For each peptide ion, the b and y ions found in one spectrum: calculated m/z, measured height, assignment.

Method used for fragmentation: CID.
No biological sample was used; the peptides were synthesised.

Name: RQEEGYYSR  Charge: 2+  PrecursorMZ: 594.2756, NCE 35
645.299 ... 100 <y5>
543.252 ... 79 <b4>
774.342 ... 79 <y6>
1031.443 ... 74 <y8>
1013.432 ... 67 <b8>
763.337 ... 63 <b6>
926.400 ... 63 <b7>
414.210 ... 50 <b3>
903.384 ... 26 <y7>
588.278 ... 19 <y4>
175.119 ... 15 <y1>
516.225 ... 15 <y8++>
507.220 ... 12 <b8++>
285.167 ... 11 <b2>
600.274 ... 10 <b5>
425.214 ... 9 <y3>
262.151 ... 7 <y2>
323.153 ... 5 <y5++>
463.704 ... 5 <b7++>
387.674 ... 3 <y6++>
294.642 ... 2 <y4++>
300.640 ... 2 <b5++>
452.196 ... 2 <y7++>
272.130 ... 1 <b4++>

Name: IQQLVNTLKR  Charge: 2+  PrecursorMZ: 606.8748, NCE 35
971.600 ... 100 <y8>
730.457 ... 55 <y6>
843.541 ... 54 <y7>
631.389 ... 51 <y5>
486.303 ... 41 <y8++>
550.333 ... 32 <y9++>
242.150 ... 27 <b2>
370.208 ... 20 <b3>
483.293 ... 13 <b4>
517.346 ... 10 <y4>
416.298 ... 7 <y3>
582.361 ... 7 <b5>
303.214 ... 6 <y2>
910.536 ... 5 <b8>
175.119 ... 4 <y1>
797.452 ... 3 <b7>
696.404 ... 2 <b6>
1038.631 ... 2 <b9>

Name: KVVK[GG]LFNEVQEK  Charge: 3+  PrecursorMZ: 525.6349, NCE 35
746.368 ... 100 <y6>
503.282 ... 69 <y4>
327.239 ... 47 <b3>
415.268 ... 39 <b6++>
632.325 ... 36 <y5>
723.901 ... 26 <y11++>
682.461 ... 22 <b5>
447.222 ... 19 <y7++>
674.367 ... 19 <y10++>
624.833 ... 17 <y9++>
829.529 ... 16 <b6>
893.436 ... 16 <y7>
404.214 ... 15 <y3>
472.290 ... 15 <b7++>
714.896 ... 14 <b11++>
586.345 ... 13 <b9++>
569.377 ... 11 <b4>
373.688 ... 10 <y6++>
650.375 ... 10 <b10++>
341.734 ... 9 <b5++>
536.811 ... 8 <b8++>
276.155 ... 7 <y2>
228.171 ... 4 <b2>
285.192 ... 3 <b4++>
1006.520 ... 3 <y8>
316.666 ... 1 <y5++>

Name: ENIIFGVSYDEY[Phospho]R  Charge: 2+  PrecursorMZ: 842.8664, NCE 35
825.281 ... 100 <y5>
912.313 ... 61 <y6>
1068.403 ... 49 <y8>
1215.472 ... 48 <y9>
778.345 ... 38 <y12++>
773.419 ... 27 <b7>
662.218 ... 24 <y4>
721.324 ... 24 <y11++>
1328.556 ... 15 <y10>
1510.614 ... 14 <b12>
1011.382 ... 12 <y7>
470.261 ... 11 <b4>
617.329 ... 10 <b5>
357.177 ... 8 <b3>
506.195 ... 7 <y7++>
664.782 ... 7 <y10++>
674.351 ... 7 <b6>
608.240 ... 6 <y9++>
860.451 ... 6 <b8>
1023.515 ... 6 <b9>
1267.584 ... 6 <b11>
534.705 ... 5 <y8++>
1138.542 ... 4 <b10>
1555.683 ... 4 <y12>
418.149 ... 3 <y2>
456.660 ... 3 <y6++>
547.191 ... 2 <y3>
244.093 ... 1 <b2>
1441.640 ... 1 <y11>

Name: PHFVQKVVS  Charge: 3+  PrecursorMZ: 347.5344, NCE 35
472.272 ... 100 <y8++>
468.277 ... 31 <b8++>
418.742 ... 10 <b7++>
432.282 ... 8 <y4>
560.340 ... 8 <y5>
235.119 ... 6 <b2>
305.161 ... 6 <b5++>
106.050 ... 4 <y1>
241.132 ... 4 <b4++>
330.208 ... 4 <y6++>
382.187 ... 4 <b3>
481.256 ... 4 <b4>
280.674 ... 2 <y5++>
609.314 ... 2 <b5>

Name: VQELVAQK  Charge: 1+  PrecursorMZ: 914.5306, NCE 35
346.208 ... 100 <y3>
470.261 ... 91 <b4>
687.404 ... 87 <y6>
558.361 ... 86 <y5>
640.366 ... 83 <b6>
569.329 ... 70 <b5>
445.277 ... 68 <y4>
768.425 ... 46 <b7>
357.177 ... 34 <b3>
275.171 ... 7 <y2>
815.462 ... 6 <y7>

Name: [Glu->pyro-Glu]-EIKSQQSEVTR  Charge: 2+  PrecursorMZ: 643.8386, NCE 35
934.459 ... 100 <y8>
719.368 ... 72 <y6>
531.781 ... 71 <y9++>
591.310 ... 58 <y5>
847.427 ... 42 <y7>
375.235 ... 20 <y3>
440.250 ... 18 <b4>
504.278 ... 17 <y4>
568.309 ... 14 <b5>
276.167 ... 10 <y2>
696.367 ... 7 <b6>
353.218 ... 5 <b3>
912.442 ... 5 <b8>
1011.511 ... 4 <b9>
1112.558 ... 4 <b10>
392.203 ... 2 <b7++>
467.733 ... 2 <y8++>
506.259 ... 2 <b9++>
783.400 ... 2 <b7>
456.725 ... 1 <b8++>
556.783 ... 1 <b10++>
1062.554 ... 1 <y9>

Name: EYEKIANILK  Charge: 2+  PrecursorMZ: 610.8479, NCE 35
558.361 ... 100 <y5>
671.445 ... 85 <y6>
799.540 ... 53 <y7>
546.327 ... 44 <y9++>
1074.583 ... 41 <b9>
928.583 ... 38 <y8>
961.499 ... 26 <b8>
487.324 ... 24 <y4>
260.197 ... 18 <y2>
400.274 ... 18 <y7++>
464.795 ... 18 <y8++>
663.335 ... 18 <b5>
550.251 ... 15 <b4>
734.372 ... 15 <b6>
848.415 ... 15 <b7>
537.795 ... 12 <b9++>
1091.646 ... 12 <y9>
422.156 ... 9 <b3>
481.253 ... 9 <b8++>
293.113 ... 6 <b2>
373.281 ... 6 <y3>
424.711 ... 3 <b7++>

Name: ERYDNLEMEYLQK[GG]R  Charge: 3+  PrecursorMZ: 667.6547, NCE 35
545.315 ... 100 <y3>
658.399 ... 68 <y4>
821.463 ... 66 <y5>
920.411 ... 57 <b7>
417.257 ... 34 <y2>
1180.494 ... 30 <b9>
541.277 ... 29 <y7++>
950.505 ... 28 <y6>
791.368 ... 23 <b6>
411.235 ... 19 <y5++>
1051.451 ... 19 <b8>
590.751 ... 18 <b9++>
1081.546 ... 17 <y7>
728.824 ... 13 <b11++>
1343.557 ... 12 <b10>
678.284 ... 10 <b5>
913.923 ... 9 <b13++>
460.709 ... 8 <b7++>
526.229 ... 8 <b8++>
792.854 ... 8 <b12++>
564.241 ... 7 <b4>
329.703 ... 6 <y4++>
605.798 ... 5 <y8++>
475.756 ... 4 <y6++>
719.361 ... 4 <y10++>
396.188 ... 3 <b6++>
672.282 ... 3 <b10++>
1210.589 ... 3 <y8>
286.151 ... 2 <b2>
1456.641 ... 2 <b11>
449.214 ... 1 <b3>
776.875 ... 1 <y11++>
858.406 ... 1 <y12++>

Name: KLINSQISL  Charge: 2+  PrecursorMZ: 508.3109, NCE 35
797.488 ... 100 <b7>
442.764 ... 59 <b8++>
219.134 ... 51 <y2>
884.520 ... 35 <b8>
684.404 ... 19 <b6>
355.270 ... 17 <b3>
661.352 ... 15 <y6>
332.218 ... 9 <y3>
469.313 ... 8 <b4>
547.309 ... 8 <y5>
399.248 ... 6 <b7++>
556.345 ... 6 <b5>
460.277 ... 4 <y4>
774.436 ... 4 <y7>
242.186 ... 2 <b2>
342.706 ... 2 <b6++>

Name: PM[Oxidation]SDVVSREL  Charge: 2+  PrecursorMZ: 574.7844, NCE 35
904.473 ... 100 <y8>
509.237 ... 58 <b9++>
603.346 ... 47 <y5>
504.278 ... 44 <y4>
702.414 ... 39 <y6>
447.154 ... 36 <b4>
245.095 ... 27 <b2>
546.223 ... 18 <b5>
817.441 ... 17 <y7>
444.716 ... 14 <b8++>
645.291 ... 14 <b6>
417.246 ... 11 <y3>
1051.509 ... 11 <y9>
332.127 ... 9 <b3>
526.258 ... 6 <y9++>
732.323 ... 3 <b7>
888.424 ... 3 <b8>

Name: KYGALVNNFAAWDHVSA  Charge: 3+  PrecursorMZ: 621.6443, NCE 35
843.923 ... 100 <b15++>
887.439 ... 74 <b16++>
856.395 ... 65 <y8>
785.358 ... 63 <y7>
504.269 ... 60 <b9++>
714.321 ... 49 <y6>
575.306 ... 35 <b11++>
786.384 ... 29 <y15++>
528.241 ... 23 <y5>
539.788 ... 20 <b10++>
393.182 ... 15 <y7++>
668.346 ... 14 <b12++>
794.389 ... 13 <b14++>
428.701 ... 12 <y8++>
357.664 ... 10 <y6++>
725.859 ... 10 <b13++>
860.462 ... 10 <b8>
420.224 ... 8 <b4>
430.735 ... 8 <b8++>
533.308 ... 8 <b5>
1007.531 ... 8 <b9>
632.377 ... 7 <b6>
502.235 ... 6 <y9++>
559.257 ... 6 <y10++>
867.915 ... 6 <y16++>
413.214 ... 5 <y4>
746.420 ... 4 <b7>
1078.568 ... 4 <b10>
349.187 ... 3 <b3>
722.354 ... 3 <y13++>
1003.463 ... 3 <y9>
1149.605 ... 3 <b11>
177.087 ... 2 <y2>
276.155 ... 2 <y3>
292.166 ... 2 <b2>
665.812 ... 2 <y12++>
757.873 ... 2 <y14++>
373.713 ... 1 <b7++>

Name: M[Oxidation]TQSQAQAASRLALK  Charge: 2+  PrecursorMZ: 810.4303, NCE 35
737.378 ... 100 <b14++>
829.525 ... 100 <y8>
758.488 ... 86 <y7>
1360.664 ... 86 <b13>
1028.621 ... 79 <y10>
680.836 ... 71 <b13++>
687.451 ... 71 <y6>
1243.712 ... 64 <y12>
622.359 ... 57 <y12++>
645.317 ... 57 <b12++>
791.335 ... 50 <b7>
957.584 ... 50 <y9>
663.277 ... 43 <b6>
686.389 ... 43 <y13++>
736.913 ... 43 <y14++>
1473.748 ... 43 <b14>
588.775 ... 36 <b11++>
600.419 ... 36 <y5>
260.197 ... 29 <y2>
444.318 ... 29 <y4>
592.240 ... 29 <b5>
1289.627 ... 29 <b12>
331.234 ... 21 <y3>
578.844 ... 21 <y11++>
1156.680 ... 21 <y11>
1176.543 ... 21 <b11>
377.149 ... 14 <b3>
464.181 ... 14 <b4>
514.814 ... 14 <y10++>
862.372 ... 14 <b8>
1020.441 ... 14 <b10>
1371.770 ... 14 <y13>
249.090 ... 7 <b2>
415.266 ... 7 <y8++>

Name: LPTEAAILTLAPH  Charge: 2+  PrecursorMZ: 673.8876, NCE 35
651.382 ... 100 <y6>
538.298 ... 70 <y5>
253.130 ... 61 <y2>
764.466 ... 49 <y7>
835.504 ... 49 <y8>
696.393 ... 45 <b7>
583.309 ... 44 <b6>
617.346 ... 44 <y12++>
324.167 ... 42 <y3>
906.541 ... 34 <y9>
809.477 ... 30 <b8>
1023.608 ... 26 <b10>
1136.631 ... 25 <y11>
1094.646 ... 23 <b11>
437.251 ... 22 <y4>
512.271 ... 21 <b5>
910.524 ... 16 <b9>
441.234 ... 14 <b4>
568.819 ... 12 <y11++>
1035.583 ... 12 <y10>
312.192 ... 5 <b3>
1191.698 ... 5 <b12>
518.295 ... 4 <y10++>
211.144 ... 3 <b2>
453.774 ... 3 <y9++>
382.737 ... 2 <y7++>
326.195 ... 1 <y6++>
1233.684 ... 1 <y12>